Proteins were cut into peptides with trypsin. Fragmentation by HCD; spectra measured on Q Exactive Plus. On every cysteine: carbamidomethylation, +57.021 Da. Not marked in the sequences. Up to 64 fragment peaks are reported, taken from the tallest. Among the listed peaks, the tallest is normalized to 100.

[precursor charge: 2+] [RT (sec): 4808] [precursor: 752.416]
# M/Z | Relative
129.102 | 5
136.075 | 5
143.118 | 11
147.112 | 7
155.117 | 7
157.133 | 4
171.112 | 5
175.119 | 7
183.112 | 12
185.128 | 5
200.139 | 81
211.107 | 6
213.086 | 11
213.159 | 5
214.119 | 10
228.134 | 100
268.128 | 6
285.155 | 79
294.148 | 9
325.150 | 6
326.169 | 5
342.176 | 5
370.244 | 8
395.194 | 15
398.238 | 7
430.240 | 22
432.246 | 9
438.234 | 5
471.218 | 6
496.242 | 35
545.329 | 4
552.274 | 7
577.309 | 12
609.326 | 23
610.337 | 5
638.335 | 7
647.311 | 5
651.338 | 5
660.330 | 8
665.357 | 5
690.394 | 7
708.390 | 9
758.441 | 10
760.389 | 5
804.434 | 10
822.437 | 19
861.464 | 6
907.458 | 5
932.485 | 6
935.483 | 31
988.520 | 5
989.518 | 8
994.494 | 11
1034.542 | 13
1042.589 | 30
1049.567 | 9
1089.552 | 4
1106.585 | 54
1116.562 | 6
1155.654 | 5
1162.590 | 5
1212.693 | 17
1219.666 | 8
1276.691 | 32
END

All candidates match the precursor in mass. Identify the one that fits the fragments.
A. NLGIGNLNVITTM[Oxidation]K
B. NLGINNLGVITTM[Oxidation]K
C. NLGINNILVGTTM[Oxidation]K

Choice A, NLGIGNLNVITTM[Oxidation]K.

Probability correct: 0.99
Peak annotations:
129.102: y1-H2O
143.118: internal LG-CO
147.112: y1
171.112: internal LG
200.139: a2
211.107: b2-NH3
213.159: internal VI
228.134: b2
268.128: b3-NH3
285.155: b3
294.148: y2
342.176: internal NLN
370.244: a4
395.194: y3
398.238: b4
432.246: y4-CH4SO
438.234: b5-NH3
496.242: y4
545.329: y5-CH4SO
552.274: b6-NH3
609.326: y5
610.337: y11^2
665.357: b7-NH3
708.390: y6
758.441: y7-CH4SO
804.434: y7-H2O
822.437: y7
1042.589: y10-CH4SO
1049.567: y9
1089.552: y10-NH3
1106.585: y10
1212.693: y12-CH4SO
1219.666: y11
1276.691: y12
Looks chimeric with: VNEQVMNLFPSAR, 2+, precursor 752.88. Ions: y1 175.119, b2 214.119, y4 430.240, b4 471.218, y5 577.309, y6 690.394, y9 1034.542